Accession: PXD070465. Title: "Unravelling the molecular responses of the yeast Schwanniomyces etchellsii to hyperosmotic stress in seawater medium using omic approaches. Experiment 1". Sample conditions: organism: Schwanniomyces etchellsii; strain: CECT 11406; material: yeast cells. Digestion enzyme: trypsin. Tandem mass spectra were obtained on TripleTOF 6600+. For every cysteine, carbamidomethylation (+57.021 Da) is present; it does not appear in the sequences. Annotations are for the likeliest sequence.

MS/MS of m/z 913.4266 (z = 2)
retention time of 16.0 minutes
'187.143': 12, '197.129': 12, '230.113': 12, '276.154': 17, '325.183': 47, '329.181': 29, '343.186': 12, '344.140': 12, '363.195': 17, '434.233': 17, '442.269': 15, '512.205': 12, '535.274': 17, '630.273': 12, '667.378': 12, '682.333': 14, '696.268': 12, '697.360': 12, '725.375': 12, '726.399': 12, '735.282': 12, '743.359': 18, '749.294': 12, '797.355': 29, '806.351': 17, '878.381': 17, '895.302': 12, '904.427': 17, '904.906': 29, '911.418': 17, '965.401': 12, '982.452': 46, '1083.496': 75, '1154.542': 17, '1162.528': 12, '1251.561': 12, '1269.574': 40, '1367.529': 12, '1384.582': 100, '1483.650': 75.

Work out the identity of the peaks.
a2 at 187.143, b2-H2O at 197.129, internal-TQ at 230.113, y2 at 276.154, b3-H2O at 325.183, internal-TQV at 329.181, y4 at 434.233, b4 at 442.269, y5 at 535.274, y6 at 682.333, b7 at 743.359, y7 at 797.355, y15++ at 806.351, precursor-H2O++ at 904.427, precursor-NH3++ at 904.906, y8 at 911.418, y9 at 982.452, y10 at 1083.496, y11 at 1154.542, y12-H2O at 1251.561, y12 at 1269.574, y13 at 1384.582, y14 at 1483.650

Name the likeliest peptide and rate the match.
LTQVDDATANDFTASEK, probability 0.99

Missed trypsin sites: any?
The peptide contains none.

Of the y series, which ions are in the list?
y2, y4, y5, y6, y7, y8, y9, y10, y11, y12, y13, y14 and y15.

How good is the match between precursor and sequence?
Calc. m/z 913.4262, error +0.5 ppm.